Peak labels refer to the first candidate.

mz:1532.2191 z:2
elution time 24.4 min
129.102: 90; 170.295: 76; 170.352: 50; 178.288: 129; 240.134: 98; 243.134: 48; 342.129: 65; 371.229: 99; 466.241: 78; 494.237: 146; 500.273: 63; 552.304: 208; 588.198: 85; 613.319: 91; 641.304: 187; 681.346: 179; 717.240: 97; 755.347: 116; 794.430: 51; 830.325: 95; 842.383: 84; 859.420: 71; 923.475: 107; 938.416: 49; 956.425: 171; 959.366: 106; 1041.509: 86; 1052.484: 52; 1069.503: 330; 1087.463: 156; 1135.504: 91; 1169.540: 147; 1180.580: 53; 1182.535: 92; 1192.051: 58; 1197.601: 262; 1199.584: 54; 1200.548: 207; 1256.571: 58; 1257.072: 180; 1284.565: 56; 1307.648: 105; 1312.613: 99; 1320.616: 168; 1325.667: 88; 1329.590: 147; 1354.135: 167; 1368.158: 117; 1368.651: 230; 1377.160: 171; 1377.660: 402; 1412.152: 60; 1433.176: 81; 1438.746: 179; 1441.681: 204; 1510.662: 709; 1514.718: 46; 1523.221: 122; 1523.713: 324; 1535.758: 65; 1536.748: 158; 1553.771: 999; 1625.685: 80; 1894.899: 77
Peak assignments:
ion	m/z
y4	552.30
y5 +E	681.35
y6 +I	794.43
y7 +E	923.48
y9 +MD	1169.54
y10 +D	1284.57
y12 +PE	1510.66
y13 +D	1625.69
y22^2	1354.14
b4	494.24
b5 +F	641.30
b6 +N	755.35
b7 +S	842.38
b8 +N	956.43
b9 +I	1069.50
b10 +K	1197.60
b11 +Q	1325.67
b12 +L	1438.75
b13 +D	1553.77
b16 +PED	1894.90
b19^2 +MDE	1135.50
b20^2 +I	1192.05
b21^2 +E	1256.57
b22^2 +K	1320.62
b23^2 +I	1377.16
b24^2 +E	1441.68
b8-18	938.42
b9-17	1052.48
b10-17	1180.58
b11-18	1307.65
b13-18	1535.76
b13-17	1536.75
b23-18^2	1368.16
b23-17^2	1368.65
b24-17^2	1433.18
a4	466.24
a9	1041.51
p-18^2	1523.22
p-17^2	1523.71
int. EI	243.13
int. DPE	342.13
int. IEK	371.23
int. EIEK	500.27
int. PEDMD	588.20
int. PEDMDE	717.24
b23^2 13C	1377.66
Assignment: IQDHFNSNIKQLDPEDMDEIEKIEY 99%
Modified residues: none | Chemical formula: C133H203N33O48S | Calculated mass: 3062.4179 Da | Share of listed intensity explained: 80% | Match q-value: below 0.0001 | Species: Mus musculus | Observed mass: 3062.424 Da | Order not shown by the fragments: I1-D3, P14-E15, M17-D18

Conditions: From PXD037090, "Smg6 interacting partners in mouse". organism=Mus musculus. Experimental condition: material: chromatoid body from testis; genotype: control (Smg6 floxed, Ngn3-Cre negative); extract: DDX4 immunoprecipitation (chromatoid body isolation). Proteolytic enzyme: trypsin. The spectra come from LTQ Orbitrap Elite, and fragmentation was by HCD.